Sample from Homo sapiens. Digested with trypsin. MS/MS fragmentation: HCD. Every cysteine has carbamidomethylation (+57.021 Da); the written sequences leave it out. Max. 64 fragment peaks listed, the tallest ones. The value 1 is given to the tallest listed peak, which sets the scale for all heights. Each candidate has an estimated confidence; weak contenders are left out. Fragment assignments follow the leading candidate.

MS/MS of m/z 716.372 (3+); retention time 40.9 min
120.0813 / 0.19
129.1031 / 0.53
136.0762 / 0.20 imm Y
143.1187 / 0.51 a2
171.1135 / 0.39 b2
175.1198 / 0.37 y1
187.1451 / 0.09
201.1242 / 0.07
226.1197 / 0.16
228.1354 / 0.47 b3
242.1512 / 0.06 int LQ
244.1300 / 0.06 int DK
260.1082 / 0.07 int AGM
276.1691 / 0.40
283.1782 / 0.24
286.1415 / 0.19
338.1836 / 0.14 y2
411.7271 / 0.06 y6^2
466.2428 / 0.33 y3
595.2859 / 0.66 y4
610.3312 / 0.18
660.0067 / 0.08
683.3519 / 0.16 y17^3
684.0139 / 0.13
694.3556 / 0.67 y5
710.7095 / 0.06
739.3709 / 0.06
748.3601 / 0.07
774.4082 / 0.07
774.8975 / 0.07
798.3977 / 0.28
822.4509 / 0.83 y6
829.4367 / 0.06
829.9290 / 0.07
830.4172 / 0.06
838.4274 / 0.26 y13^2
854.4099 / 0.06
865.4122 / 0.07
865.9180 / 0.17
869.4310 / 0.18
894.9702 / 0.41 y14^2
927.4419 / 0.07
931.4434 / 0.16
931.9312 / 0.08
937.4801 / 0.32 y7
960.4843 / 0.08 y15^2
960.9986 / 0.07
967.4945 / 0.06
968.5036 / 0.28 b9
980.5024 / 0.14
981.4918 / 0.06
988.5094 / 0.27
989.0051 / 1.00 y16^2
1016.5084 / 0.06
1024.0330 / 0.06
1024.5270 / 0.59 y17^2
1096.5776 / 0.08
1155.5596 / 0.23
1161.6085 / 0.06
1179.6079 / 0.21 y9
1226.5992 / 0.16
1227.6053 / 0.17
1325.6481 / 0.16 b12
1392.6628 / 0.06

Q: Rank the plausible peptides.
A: VAGMLQRPDQ[+0.9840]LDKVEQYR (99%)